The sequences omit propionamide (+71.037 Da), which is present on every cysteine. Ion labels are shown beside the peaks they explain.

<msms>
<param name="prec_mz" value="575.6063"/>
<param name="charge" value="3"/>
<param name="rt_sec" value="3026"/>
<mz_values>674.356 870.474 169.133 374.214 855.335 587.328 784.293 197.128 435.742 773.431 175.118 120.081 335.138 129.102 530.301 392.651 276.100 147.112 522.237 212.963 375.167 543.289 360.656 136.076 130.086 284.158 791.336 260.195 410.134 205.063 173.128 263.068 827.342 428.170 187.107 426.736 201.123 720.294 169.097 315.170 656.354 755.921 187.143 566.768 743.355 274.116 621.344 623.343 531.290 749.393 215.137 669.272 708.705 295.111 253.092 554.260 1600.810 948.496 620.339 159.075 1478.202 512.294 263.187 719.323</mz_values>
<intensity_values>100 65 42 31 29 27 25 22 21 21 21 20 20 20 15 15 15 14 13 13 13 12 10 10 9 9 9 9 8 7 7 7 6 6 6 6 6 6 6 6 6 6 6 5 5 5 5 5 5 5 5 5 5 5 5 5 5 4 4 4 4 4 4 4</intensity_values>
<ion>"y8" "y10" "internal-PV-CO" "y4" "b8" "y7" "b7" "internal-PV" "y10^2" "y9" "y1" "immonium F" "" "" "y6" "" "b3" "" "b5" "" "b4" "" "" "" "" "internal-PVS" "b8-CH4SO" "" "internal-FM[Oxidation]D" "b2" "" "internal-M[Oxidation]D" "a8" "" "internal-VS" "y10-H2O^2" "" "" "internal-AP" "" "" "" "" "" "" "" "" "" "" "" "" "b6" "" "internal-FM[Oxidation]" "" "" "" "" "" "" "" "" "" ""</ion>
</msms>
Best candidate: M[Oxidation]GAVFM[Oxidation]DAPVSGGVGAAR (0.99)
Modifications: oxidation on M1 and oxidation on M6; Precursor error: -3.0 ppm; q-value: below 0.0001; Taxon: Bos taurus; Measured neutral mass: 1723.797 Da

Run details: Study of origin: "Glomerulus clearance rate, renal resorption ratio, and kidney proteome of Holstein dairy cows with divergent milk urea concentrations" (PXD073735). This one is from Bos taurus. Sample conditions: strain: German Holstein; material: kidney cortex and medulla; medium: total mixed ration, 15% crude protein. The sample was digested using trypsin. The experiment used Q Exactive HF as its mass spectrometer.